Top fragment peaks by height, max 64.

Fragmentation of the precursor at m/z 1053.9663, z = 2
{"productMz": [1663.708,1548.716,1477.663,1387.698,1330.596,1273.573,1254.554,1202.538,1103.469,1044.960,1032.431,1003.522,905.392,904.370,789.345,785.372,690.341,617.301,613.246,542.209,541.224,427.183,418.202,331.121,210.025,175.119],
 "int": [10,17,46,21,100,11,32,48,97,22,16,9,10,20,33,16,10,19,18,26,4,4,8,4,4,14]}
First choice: QSDLDAFGAVAQDGDQAGADR
Match confidence: 99%
Alternatives: none close
PTMs: none
Precursor mass error: -3.3 ppm
Share of listed intensity explained: 85%
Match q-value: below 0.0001
Protein: Uncharacterized protein (PP_5517, A0A140FW72)
Protein positions: 45-65
Protein's organism: Pseudomonas putida
Annotation: {"y1": 175.119, "b3": 331.121, "y4": 418.202, "b4-NH3": 427.183, "b5-H2O": 541.224, "b5-NH3": 542.209, "b6-NH3": 613.246, "y6": 617.301, "y8": 789.345, "y9": 904.370, "b9": 905.392, "y10": 1032.431, "precursor-H2O(2+)": 1044.960, "y11": 1103.469, "y12": 1202.538, "y13": 1273.573, "y14": 1330.596, "y15": 1477.663, "y16": 1548.716, "y17": 1663.708}

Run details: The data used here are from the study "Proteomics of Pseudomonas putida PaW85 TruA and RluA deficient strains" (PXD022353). The biological material was derived from Pseudomonas putida KT2440. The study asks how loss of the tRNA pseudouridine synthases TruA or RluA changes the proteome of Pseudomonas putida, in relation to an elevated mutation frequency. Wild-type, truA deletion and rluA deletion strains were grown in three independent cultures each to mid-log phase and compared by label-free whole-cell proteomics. Experimental condition: strain: PaW85 (KT2440 isogenic); material: whole cells; genotype: truA deletion; medium: M9 glucose + casamino acids; time: mid-log phase. The protein sample was treated with trypsin for digestion. Acquisition was done on LTQ Orbitrap XL.